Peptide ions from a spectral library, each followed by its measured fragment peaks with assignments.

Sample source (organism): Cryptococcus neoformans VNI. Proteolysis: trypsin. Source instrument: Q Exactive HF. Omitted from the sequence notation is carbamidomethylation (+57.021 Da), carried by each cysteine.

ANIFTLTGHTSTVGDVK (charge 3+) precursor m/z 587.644
60.045 3 immonium S
70.066 11
72.081 23 immonium V
74.061 3 y1(2+)
84.081 2 immonium K-17
86.097 58 immonium L/I
87.056 3 immonium N
101.071 3
110.071 4 immonium H
120.081 15 immonium F
129.102 10 y1-18
130.086 3 y1-17
136.076 8
141.066 7
143.118 10
147.113 13 y1
157.133 2
158.092 5 a2
169.061 15 b2-17
171.113 5
173.128 13 int(TV-28)
175.119 3
183.149 3
185.128 5
185.164 5
186.087 100 b2
187.144 4 int(TL-28)
199.180 4
200.139 7 int(NI-28)
201.123 6 int(TV)
202.082 3
213.159 3
215.139 3 int(TL)
227.175 3
228.133 4 int(NI)
233.164 6 int(IF-28)
246.181 26 y2
249.123 3 int(FT)
254.149 9
261.159 4 int(IF)
270.181 9
271.175 8 a3
282.144 3 b3-17
298.211 4
299.171 20 b3
318.177 10
341.254 3
344.196 3 int(IFT-18)
356.195 3
362.207 2 int(IFT)
401.218 14
418.225 4 y4
430.265 3
507.249 3
551.279 5 y11(2+)
607.822 8 y12(2+)
653.288 3
658.345 17 y13(2+)
670.312 3
722.871 3 y14-18(2+)
731.879 17 y14(2+)
766.373 3
788.920 2
804.417 3
Probability: 99%

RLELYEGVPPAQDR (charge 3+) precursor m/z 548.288
55.055 4
70.066 32 immonium P
72.081 85 immonium V
74.061 2
84.045 2 immonium E-18
84.081 1
86.097 30 immonium L/I
102.055 8 immonium E
110.072 2
120.081 8
126.055 2
129.102 10
131.118 1
132.102 2
136.076 15 immonium Y
143.118 1
147.113 3
157.134 2
171.113 1
173.128 2
175.119 7 y1
185.128 2
187.071 6 int(EG)
191.103 3
197.129 2 int(VP)
201.123 2
203.139 7
215.139 2
225.124 1
227.175 1
242.150 3
249.160 2
258.145 2
263.103 2
286.140 8 int(EGV)
293.113 2 int(YE)
293.651 6 y5(2+)
338.195 1 b5(2+)
342.177 100 y6(2+)
357.213 1
378.166 1
385.208 2
390.206 1
402.716 4 b6(2+)
410.138 2
431.227 4 b7(2+)
446.748 2
449.203 4 int(YEGV)
480.256 2
489.240 2 y4
509.236 2 int(PPAQD)
512.319 6 b4
517.263 1
575.303 3
579.323 2
586.294 20 y5
665.335 1 y6-18
675.383 6 b5
683.347 42 y6
688.389 1
710.364 3
861.447 11 b7
932.522 2 a8
960.516 3 b8
Probability: 99%